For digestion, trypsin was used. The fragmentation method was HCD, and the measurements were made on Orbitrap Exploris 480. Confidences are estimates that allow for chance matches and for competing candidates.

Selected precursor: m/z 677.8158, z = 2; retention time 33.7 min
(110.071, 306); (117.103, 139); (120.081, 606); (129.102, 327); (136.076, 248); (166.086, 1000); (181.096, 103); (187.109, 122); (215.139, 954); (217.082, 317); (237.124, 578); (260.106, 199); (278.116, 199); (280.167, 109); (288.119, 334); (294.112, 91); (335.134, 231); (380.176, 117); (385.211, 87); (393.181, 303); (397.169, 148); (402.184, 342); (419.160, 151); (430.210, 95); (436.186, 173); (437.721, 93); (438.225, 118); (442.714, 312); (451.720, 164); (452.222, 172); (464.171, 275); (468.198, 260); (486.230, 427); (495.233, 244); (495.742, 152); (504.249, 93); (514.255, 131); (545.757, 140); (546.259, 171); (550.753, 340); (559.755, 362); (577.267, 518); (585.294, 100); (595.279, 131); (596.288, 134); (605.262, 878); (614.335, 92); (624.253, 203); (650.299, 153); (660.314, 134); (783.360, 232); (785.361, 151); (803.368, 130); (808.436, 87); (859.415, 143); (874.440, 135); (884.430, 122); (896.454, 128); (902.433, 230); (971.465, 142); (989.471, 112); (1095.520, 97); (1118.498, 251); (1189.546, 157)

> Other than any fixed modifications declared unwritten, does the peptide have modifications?
Yes, it is modified: carbamidomethylation on C2.

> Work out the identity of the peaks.
y1 +F = 166.09 | y2 +A = 237.12 | y10 = 1095.52 | b2 +VC[Carbamidomethyl] = 260.11 | b3 +H = 397.17 | b4 +A = 468.20 | b5 +H = 605.26 | b7 +PT = 803.37 | b7++ = 402.18 | b8 +V = 902.43 | b8++ = 451.72 | b9 +S = 989.47 | b9++ = 495.23 | b10 +E = 1118.50 | b10++ = 559.76 | b11 +A = 1189.55 | b11++ = 595.28 | b7-H2O = 785.36 | b7-H2O++ = 393.18 | b8-H2O = 884.43 | b8-H2O++ = 442.71 | b9-H2O = 971.47 | b9-H2O++ = 486.23 | b10-H2O++ = 550.75 | a5 = 577.27 | a8 = 874.44 | internal-VS = 187.11 | internal-SE = 217.08 | internal-SEA = 288.12 | internal-PTVS = 385.21 | internal-PTVSE = 514.26 | immonium H = 110.07 | immonium F = 120.08 | b8++ isotope = 452.22

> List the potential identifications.
#1 VC[Carbamidomethyl]HAHPTVSEAF: 99%

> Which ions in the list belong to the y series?
y1, y2 and y10.

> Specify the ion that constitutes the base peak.
At m/z 166.086: y1, corresponding to the last residue (F), charge 1+.

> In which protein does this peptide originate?
Dihydrolipoyl dehydrogenase (dldh, Q803L1), residues 481 to 492.

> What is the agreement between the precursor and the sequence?
With a calculated m/z of 677.8141, the error comes to +2.6 ppm.